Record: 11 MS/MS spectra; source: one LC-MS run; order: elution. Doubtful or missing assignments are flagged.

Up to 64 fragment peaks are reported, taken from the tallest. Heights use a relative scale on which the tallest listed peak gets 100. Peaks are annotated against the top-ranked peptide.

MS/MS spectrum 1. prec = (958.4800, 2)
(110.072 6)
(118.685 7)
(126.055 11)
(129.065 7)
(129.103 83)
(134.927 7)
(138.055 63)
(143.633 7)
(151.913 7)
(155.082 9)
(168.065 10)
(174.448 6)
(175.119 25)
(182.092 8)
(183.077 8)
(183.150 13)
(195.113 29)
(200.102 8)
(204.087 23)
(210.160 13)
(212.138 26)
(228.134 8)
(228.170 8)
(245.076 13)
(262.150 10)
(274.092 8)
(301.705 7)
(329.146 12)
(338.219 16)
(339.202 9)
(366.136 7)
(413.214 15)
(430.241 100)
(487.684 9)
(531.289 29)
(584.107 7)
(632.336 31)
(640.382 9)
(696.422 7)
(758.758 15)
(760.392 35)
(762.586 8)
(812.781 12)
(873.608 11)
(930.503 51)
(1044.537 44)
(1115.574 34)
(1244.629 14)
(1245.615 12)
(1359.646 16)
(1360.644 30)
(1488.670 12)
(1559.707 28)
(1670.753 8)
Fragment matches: 175.119: y1 | 200.102: internal QA | 210.160: b2-H2O | 228.134: internal VQ | 228.170: b2 | 245.076: internal ED | 262.150: y2 | 329.146: internal QAE | 338.219: b3-H2O | 339.202: b3-NH3 | 413.214: y4-NH3 | 430.241: y4 | 531.289: y5 | 632.336: y6 | 760.392: y7 | 930.503: y9 | 1044.537: y10 | 1115.574: y11 | 1244.629: y12 | 1359.646: y13 | 1360.644: y13 M+1 | 1488.670: y14 | 1559.707: y15 | 1670.753: y16-NH3
Best candidate: KVQAEDEANGLQTTPASR at M+1 (confidence 0.90)
Mods: none | Elemental formula: C78H131N25O31 | Bond coverage: 14 of 17 | Protein's organism: Homo sapiens

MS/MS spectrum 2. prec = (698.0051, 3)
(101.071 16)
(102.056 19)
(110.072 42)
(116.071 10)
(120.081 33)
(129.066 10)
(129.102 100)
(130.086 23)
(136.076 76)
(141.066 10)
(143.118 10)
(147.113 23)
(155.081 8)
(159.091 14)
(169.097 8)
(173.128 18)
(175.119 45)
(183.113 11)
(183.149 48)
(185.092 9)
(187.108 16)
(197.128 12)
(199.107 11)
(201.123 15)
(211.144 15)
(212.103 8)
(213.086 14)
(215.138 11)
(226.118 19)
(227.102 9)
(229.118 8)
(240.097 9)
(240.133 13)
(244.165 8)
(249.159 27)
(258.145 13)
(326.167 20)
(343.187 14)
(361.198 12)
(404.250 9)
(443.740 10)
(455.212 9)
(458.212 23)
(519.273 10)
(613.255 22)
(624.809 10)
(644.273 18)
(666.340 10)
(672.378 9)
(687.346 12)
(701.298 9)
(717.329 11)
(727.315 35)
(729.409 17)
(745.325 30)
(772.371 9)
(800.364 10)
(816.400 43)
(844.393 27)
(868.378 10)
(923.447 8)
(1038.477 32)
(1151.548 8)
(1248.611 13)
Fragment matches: 101.071: Imm-Q | 102.056: Imm-E | 120.081: Imm-F | 129.102: y1-H2O | 130.086: y1-NH3 | 147.113: y1 | 159.091: Imm-W | 258.145: y2-H2O | 343.187: b2 | 404.250: y3 | 455.212: internal PIDE | 458.212: b3 | 519.273: y4 | 624.809: y10++ | 644.273: b5 | 666.340: y5 | 717.329: a6 | 727.315: b6-H2O | 745.325: b6 | 816.400: a7 | 844.393: b7 | 923.447: y7 | 1038.477: y8 | 1151.548: y9 | 1248.611: y10
Best candidate: WRN[Deamidated]GETVPIDEQFDKEK (confidence 0.99)
Mods: deamidation on N3 | Elemental formula: C92H138N24O32 | Bond coverage: 12 of 16 | Protein's organism: Homo sapiens

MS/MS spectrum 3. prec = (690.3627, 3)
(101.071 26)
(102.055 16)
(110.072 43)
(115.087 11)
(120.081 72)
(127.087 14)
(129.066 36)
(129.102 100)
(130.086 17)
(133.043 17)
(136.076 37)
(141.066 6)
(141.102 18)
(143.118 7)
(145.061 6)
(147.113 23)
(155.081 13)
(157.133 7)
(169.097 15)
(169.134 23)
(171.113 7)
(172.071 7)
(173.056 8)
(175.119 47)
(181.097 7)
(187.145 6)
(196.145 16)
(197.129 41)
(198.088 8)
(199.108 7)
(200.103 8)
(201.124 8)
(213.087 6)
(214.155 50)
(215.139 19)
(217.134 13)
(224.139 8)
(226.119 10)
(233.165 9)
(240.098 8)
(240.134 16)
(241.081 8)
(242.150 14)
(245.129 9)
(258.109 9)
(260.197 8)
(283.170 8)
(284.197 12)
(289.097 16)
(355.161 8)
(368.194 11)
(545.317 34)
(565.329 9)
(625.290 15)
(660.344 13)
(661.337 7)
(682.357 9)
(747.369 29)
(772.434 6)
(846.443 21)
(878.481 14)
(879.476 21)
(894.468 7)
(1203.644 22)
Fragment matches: 101.071: a1 | 102.055: Imm-E | 120.081: Imm-F | 175.119: y1 | 214.155: a2 | 224.139: b2-H2O | 240.134: internal PAA | 242.150: b2 | 355.161: internal EQP | 368.194: internal PAAQ | 545.317: y4 | 625.290: internal PAAQEQ | 660.344: y5 | 747.369: y6 | 846.443: y7 | 1203.644: y10
Best candidate: QIPAAQEQPFIVSN[Deamidated]QNKR (confidence 0.85)
Mods: deamidation on N14 | Elemental formula: C90H145N27O29 | Bond coverage: 7 of 17 | Protein's organism: Homo sapiens

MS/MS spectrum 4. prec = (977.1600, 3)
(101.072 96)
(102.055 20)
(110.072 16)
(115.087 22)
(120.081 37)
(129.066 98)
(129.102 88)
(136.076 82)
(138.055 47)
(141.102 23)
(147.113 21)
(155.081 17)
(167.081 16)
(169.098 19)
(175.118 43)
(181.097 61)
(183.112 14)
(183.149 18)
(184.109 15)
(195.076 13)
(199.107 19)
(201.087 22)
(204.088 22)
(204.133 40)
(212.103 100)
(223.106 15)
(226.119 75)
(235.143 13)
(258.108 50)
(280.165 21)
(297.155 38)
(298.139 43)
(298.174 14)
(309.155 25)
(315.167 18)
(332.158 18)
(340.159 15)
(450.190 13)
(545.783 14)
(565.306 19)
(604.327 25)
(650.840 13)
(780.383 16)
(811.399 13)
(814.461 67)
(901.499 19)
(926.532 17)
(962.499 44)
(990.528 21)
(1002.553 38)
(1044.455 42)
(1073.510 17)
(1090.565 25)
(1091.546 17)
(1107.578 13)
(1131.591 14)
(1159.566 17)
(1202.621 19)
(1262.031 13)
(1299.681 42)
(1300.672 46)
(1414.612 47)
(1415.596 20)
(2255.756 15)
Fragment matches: 101.072: a2 | 102.055: Imm-E | 129.066: b2 | 129.102: y1-H2O | 147.113: y1 | 204.133: y2 | 258.108: b3 | 280.165: internal SPI-H2O | 298.139: internal EAP | 298.174: internal SPI | 309.155: internal PPN | 315.167: y3-H2O | 340.159: internal PNQ | 565.306: internal PPNQK | 604.327: y6 | 811.399: y16-NH3++ | 814.461: y8 | 901.499: y9 | 1002.553: y10 | 1131.591: y11 | 1202.621: y12 | 1299.681: y13 | 1300.672: y26++
Best candidate: GAEAPPNQKGPSGVQPNPAETSPISLAEGK at M+1 (confidence 0.80)

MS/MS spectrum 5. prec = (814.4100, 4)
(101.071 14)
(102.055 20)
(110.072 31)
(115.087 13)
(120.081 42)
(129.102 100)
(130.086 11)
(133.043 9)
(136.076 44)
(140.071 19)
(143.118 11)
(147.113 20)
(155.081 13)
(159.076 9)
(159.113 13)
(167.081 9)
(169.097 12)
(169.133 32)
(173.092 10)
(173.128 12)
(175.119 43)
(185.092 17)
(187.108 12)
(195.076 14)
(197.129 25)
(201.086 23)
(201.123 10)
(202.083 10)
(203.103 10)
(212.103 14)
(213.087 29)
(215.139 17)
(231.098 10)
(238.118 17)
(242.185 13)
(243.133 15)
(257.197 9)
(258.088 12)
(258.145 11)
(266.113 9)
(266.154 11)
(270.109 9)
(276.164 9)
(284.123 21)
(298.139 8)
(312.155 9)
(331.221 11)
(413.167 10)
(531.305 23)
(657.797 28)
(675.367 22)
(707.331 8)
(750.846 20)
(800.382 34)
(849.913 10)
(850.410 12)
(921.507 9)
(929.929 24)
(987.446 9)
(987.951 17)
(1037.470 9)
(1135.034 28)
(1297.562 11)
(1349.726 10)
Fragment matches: 102.055: a1 | 120.081: Imm-F | 133.043: Imm-C(cam) | 136.076: Imm-Y | 175.119: y1 | 203.103: a2 | 213.087: b2-H2O | 231.098: b2 | 266.154: y4++ | 284.123: b3-H2O | 331.221: y2 | 413.167: b4-H2O | 531.305: y4 | 657.797: y10++ | 707.331: y11++ | 750.846: y12++ | 800.382: y13++ | 849.913: y14++ | 850.410: y14++ M+1 | 929.929: y15++ | 987.446: y16++ | 987.951: y16++ M+1 | 1135.034: y19++ | 1297.562: y10-NH3
Best candidate: ETAESVLKKPVVDC[Carbamidomethyl]VVSVPC[Carbamidomethyl]FYTDAERR (confidence 0.90)
Mods: carbamidomethylation on C14 and carbamidomethylation on C20 | Elemental formula: C141H228N38O46S2 | Bond coverage: 12 of 27 | Protein's organism: Homo sapiens

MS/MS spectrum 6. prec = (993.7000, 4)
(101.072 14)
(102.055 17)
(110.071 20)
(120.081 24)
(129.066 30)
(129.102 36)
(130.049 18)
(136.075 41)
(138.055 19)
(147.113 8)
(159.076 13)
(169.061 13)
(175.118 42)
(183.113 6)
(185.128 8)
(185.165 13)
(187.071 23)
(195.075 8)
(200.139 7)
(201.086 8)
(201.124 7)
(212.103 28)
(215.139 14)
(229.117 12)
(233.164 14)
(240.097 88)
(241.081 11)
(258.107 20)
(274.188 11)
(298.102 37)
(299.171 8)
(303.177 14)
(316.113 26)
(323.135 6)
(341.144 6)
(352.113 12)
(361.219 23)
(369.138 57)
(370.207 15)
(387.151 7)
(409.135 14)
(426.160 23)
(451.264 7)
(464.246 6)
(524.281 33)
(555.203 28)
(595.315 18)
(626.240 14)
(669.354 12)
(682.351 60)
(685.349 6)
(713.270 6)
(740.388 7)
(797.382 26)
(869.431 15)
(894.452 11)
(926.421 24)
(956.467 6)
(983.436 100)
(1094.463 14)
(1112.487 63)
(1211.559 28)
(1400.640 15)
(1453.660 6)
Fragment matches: 101.072: Imm-Q | 102.055: a1 | 136.075: Imm-Y | 159.076: internal AS | 169.061: internal EG-H2O | 175.118: y1 | 183.113: internal VT-H2O | 187.071: internal EG | 201.086: internal EA | 201.124: internal VT | 229.117: internal VE | 240.097: b2-H2O | 241.081: b2-NH3 | 258.107: b2 | 274.188: y2 | 298.102: internal EGE-H2O | 299.171: internal AQV | 316.113: internal EGE | 361.219: y3 | 369.138: b3-H2O | 370.207: internal PSGK | 387.151: b3 | 426.160: b4-H2O | 524.281: y4 | 555.203: b5-H2O | 595.315: y5 | 626.240: b6-H2O | 682.351: y6 | 713.270: b7-H2O | 797.382: y7 | 926.421: y8 | 983.436: y9 | 1094.463: y10-H2O | 1112.487: y10 | 1211.559: y11 | 1453.660: y13
Best candidate: Q[Deamidated]QEGEASSQDMTAQVTSPSGKVEAAEIVEGEDSAYSVR (confidence 0.85)
Mods: deamidation on Q1 | Elemental formula: C162H259N45O69S | Bond coverage: 14 of 37 | Protein's organism: Homo sapiens

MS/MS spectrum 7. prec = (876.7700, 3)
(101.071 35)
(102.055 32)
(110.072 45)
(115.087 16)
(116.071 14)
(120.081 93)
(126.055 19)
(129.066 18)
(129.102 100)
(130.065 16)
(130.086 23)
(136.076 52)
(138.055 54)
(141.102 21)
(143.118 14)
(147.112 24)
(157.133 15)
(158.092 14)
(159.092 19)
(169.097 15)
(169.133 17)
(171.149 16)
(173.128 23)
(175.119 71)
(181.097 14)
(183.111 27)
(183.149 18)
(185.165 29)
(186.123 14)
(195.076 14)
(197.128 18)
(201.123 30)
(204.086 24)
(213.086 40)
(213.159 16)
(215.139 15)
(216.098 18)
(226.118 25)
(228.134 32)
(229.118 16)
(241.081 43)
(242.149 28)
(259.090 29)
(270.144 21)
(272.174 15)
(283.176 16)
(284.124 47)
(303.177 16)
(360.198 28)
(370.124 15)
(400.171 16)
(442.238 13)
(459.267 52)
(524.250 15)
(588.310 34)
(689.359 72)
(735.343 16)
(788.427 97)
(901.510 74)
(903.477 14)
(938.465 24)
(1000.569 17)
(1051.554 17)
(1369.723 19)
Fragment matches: 101.071: a2 | 102.055: Imm-E | 129.066: b2 | 158.092: y1-NH3 | 175.119: y1 | 242.149: b3 | 303.177: y2 | 360.198: y3 | 442.238: y4-NH3 | 459.267: y4 | 524.250: b6-NH3 | 588.310: y5 | 689.359: y6 | 788.427: y7 | 901.510: y8 | 1000.569: y9
Best candidate: GALNGQGALNSQEEEEVIVTEVGQR at M+1 (confidence 0.85)
Mods: none | Elemental formula: C108H179N33O43 | Bond coverage: 11 of 24 | Protein's organism: Homo sapiens

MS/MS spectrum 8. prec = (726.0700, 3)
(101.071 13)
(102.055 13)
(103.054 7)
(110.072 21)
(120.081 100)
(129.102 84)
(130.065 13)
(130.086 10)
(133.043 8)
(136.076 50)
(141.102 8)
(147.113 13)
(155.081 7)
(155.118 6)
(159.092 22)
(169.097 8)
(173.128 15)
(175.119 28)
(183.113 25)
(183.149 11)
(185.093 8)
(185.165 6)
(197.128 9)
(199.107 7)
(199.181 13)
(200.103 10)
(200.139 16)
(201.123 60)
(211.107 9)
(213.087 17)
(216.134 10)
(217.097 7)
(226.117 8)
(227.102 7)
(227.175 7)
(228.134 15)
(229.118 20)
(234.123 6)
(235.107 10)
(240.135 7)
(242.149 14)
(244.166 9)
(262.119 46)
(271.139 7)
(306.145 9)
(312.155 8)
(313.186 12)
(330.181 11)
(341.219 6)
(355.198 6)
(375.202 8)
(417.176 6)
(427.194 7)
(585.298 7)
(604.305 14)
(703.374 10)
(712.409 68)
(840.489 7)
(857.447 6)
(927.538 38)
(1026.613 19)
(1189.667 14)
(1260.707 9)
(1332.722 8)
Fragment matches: 101.071: Imm-Q | 102.055: a1 | 120.081: Imm-F | 136.076: Imm-Y | 155.081: internal PG | 175.119: y1 | 199.181: internal IL-CO | 200.103: internal QA | 200.139: internal NI-CO | 201.123: a2 | 211.107: b2-H2O | 216.134: internal SK | 226.117: internal PGA | 227.175: internal IL | 228.134: internal NI | 229.118: b2 | 234.123: internal FN-CO | 235.107: internal AY | 242.149: internal LQ | 262.119: internal FN | 271.139: internal QAA | 306.145: internal AAY | 313.186: internal LQA | 341.219: internal NIL | 375.202: internal FNI | 585.298: b5-H2O | 712.409: y7 | 927.538: y9 | 1026.613: y10 | 1189.667: y11 | 1260.707: y12
Best candidate: EVFNILQAAYVSKPGAQLAR at M+1 (confidence 0.90)
Mods: none | Elemental formula: C99H159N27O28 | Bond coverage: 7 of 19 | Protein's organism: Homo sapiens

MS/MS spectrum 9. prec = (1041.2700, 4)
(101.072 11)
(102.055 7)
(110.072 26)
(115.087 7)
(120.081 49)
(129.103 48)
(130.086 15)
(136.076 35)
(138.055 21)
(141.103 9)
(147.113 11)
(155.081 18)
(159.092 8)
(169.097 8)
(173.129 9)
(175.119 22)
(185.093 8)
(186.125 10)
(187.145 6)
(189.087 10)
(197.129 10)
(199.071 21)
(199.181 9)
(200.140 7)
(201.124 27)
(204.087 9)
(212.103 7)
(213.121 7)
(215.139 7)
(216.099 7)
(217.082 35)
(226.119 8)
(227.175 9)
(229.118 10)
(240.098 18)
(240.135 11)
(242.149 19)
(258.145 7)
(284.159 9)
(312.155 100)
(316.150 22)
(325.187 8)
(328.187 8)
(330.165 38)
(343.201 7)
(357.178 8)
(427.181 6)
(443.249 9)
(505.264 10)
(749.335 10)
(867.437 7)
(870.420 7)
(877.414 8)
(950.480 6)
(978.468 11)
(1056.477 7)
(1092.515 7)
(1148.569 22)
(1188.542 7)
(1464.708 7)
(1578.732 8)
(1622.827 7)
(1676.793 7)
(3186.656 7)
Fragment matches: 101.072: Imm-Q | 102.055: Imm-E | 129.103: y1-H2O | 130.086: y1-NH3 | 147.113: y1 | 189.087: a2 | 199.071: b2-H2O | 217.082: b2 | 258.145: y2-H2O | 312.155: b3-H2O | 316.150: internal TVD | 328.187: internal VDL | 330.165: b3 | 443.249: b4 | 505.264: y4 | 749.335: y6 | 877.414: y7 | 978.468: y8 | 1148.569: y10 | 1578.732: y14
Best candidate: DTILQTVDLVSQETGEKEANIQAVDSEVGLTKEDTQEK at M+1 (confidence 0.70); alternatively DTILQTVDLVSQETGEKEAN[Deamidated]IQAVDSEVGLTKEDTQEK (confidence 0.05); alternatively DTILQ[Deamidated]TVDLVSQETGEKEANIQAVDSEVGLTKEDTQEK (confidence 0.05)
Protein's organism: Homo sapiens

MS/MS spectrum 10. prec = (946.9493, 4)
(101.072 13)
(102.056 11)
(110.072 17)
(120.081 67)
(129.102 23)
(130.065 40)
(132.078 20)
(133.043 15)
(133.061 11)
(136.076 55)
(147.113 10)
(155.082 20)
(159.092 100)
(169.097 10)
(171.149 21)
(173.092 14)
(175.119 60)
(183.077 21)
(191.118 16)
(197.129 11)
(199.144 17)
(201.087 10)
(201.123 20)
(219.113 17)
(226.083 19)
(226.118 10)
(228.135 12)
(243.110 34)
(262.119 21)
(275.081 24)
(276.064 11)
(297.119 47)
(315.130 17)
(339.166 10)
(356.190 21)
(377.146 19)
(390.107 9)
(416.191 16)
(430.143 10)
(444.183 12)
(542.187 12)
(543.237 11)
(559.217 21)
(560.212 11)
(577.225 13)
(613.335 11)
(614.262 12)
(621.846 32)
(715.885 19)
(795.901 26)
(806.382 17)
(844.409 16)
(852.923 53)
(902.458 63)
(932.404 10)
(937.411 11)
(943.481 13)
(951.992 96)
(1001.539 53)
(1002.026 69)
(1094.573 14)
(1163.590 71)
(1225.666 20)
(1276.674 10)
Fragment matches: 101.072: Imm-Q | 102.056: a1 | 110.072: Imm-H | 120.081: Imm-F | 133.043: Imm-C(cam) | 136.076: Imm-Y | 155.082: internal PG | 159.092: Imm-W | 171.149: internal VV-CO | 173.092: a2 | 175.119: y1 | 183.077: b2-H2O | 199.144: internal VV | 201.087: b2 | 228.135: internal IN | 243.110: internal NQ | 262.119: internal NF | 275.081: internal C[Carbamidomethyl]N | 276.064: internal DC[Carbamidomethyl] | 297.119: b3-H2O | 315.130: b3 | 356.190: internal INQ | 377.146: internal NFD | 390.107: internal DC[Carbamidomethyl]N | 416.191: internal PGNF | 444.183: b4-H2O | 559.217: b5-H2O | 577.225: b5 | 613.335: y10-NH3++ | 621.846: y10++ | 715.885: y12++ | 795.901: y13++ | 844.409: y14-NH3++ | 852.923: y14++ | 902.458: y15++ | 932.404: b8 | 943.481: y16-NH3++ | 951.992: y16++ | 1094.573: y18++ | 1225.666: y10-NH3
Best candidate: EANFDINQLYDC[Carbamidomethyl]NWVVVNC[Carbamidomethyl]STPGNFFHVLRR (confidence 0.90)
Mods: carbamidomethylation on C12 and carbamidomethylation on C19 | Elemental formula: C168H246N48O49S2 | Bond coverage: 12 of 30 | Protein's organism: Homo sapiens

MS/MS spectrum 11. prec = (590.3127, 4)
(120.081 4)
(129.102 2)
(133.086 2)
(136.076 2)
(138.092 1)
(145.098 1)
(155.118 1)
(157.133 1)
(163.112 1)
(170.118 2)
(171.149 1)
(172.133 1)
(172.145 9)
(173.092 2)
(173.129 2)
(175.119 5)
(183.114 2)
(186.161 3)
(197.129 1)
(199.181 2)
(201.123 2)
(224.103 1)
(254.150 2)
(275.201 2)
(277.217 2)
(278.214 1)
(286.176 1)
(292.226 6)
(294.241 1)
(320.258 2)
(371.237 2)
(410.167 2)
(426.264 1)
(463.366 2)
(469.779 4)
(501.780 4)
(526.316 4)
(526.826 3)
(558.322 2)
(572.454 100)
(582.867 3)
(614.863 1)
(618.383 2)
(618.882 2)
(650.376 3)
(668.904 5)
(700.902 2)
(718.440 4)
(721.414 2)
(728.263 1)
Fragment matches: 175.119: y1 | 371.237: y3 | 410.167: b5-H2O | 469.779: y9-CH4SO++ | 501.780: y9++ | 558.322: y10++ | 582.867: y11-CH4SO++ | 614.863: y11++ | 618.383: y12-CH4SO++ | 618.882: y12-CH4SO++ M+1 | 650.376: y12++ | 668.904: y13-CH4SO++ | 700.902: y13++ | 728.263: b8-H2O
Best candidate: DGPSAGC[Carbamidomethyl]TIVTALLSLAM[Oxidation]GRPVR (confidence 0.90)
Mods: carbamidomethylation on C7 and oxidation on M18 | Elemental formula: C99H172N30O32S2 | Bond coverage: 7 of 22 | Protein's organism: Homo sapiens

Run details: Source species: Homo sapiens. Sample conditions: strain: HUVEC (primary human umbilical vein endothelial cells); material: endothelial cells; treatment: interleukin 1-beta; extract: cytoplasmic fraction; method: Q Exactive, data-dependent acquisition, label-free. The digesting enzyme was trypsin. The peptide ions were fragmented by HCD.